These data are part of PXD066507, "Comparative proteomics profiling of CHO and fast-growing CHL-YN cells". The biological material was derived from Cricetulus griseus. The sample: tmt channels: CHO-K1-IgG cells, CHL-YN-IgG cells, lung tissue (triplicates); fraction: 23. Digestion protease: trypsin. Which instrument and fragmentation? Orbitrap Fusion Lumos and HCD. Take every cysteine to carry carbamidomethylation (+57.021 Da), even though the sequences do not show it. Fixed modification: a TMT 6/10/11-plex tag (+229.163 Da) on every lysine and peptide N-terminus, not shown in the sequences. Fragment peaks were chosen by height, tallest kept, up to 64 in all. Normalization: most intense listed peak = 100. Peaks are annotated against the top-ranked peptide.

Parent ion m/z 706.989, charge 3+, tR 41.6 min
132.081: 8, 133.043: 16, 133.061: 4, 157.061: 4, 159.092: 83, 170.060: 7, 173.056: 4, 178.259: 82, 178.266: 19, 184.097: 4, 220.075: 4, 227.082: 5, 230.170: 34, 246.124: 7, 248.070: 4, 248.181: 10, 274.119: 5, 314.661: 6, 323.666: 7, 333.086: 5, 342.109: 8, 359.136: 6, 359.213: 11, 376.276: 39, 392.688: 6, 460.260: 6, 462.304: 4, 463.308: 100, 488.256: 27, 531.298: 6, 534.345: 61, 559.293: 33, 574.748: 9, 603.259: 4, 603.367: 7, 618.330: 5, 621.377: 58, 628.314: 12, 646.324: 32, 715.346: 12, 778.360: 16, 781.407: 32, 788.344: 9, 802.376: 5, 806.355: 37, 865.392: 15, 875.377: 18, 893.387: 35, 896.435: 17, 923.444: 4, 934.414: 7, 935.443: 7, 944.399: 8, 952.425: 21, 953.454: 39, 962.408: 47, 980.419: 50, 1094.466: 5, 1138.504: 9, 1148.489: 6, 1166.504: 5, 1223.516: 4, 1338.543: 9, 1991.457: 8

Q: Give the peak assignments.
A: y1 +K (376.276); y2 +S (463.308); y3 +A (534.345); y4 +S (621.377); y5 +C (781.407); y6 +D (896.435); y7 +G (953.454); b1 +E (359.213); b2 +E (488.256); b3 +A (559.293); b4 +S (646.324); b5 +C (806.355); b6 +S (893.387); b7 +S (980.419); b8 +W (1166.504); b9 +G (1223.516); b10 +D (1338.543); y4-H2O (603.367); y7-H2O (935.443); b4-H2O (628.314); b5-H2O (788.344); b6-H2O (875.377); b7-H2O (962.408); b8-H2O (1148.489); a2 (460.260); a3 (531.298); a4 (618.330); a5 (778.360); a6 (865.392); a7 (952.425); a8 (1138.504); internal GD (173.056); internal SC-CO (220.075); internal SW-CO (246.124); internal SC (248.070); internal SW (274.119); internal GDC (333.086); internal WGD (359.136); Imm-C(cam) (133.043); Imm-W (159.092); tag ion (230.170)

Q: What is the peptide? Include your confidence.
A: EEASCSSWGDCSASK (99%)

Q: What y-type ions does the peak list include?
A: y1, y2, y3, y4, y5, y6 and y7.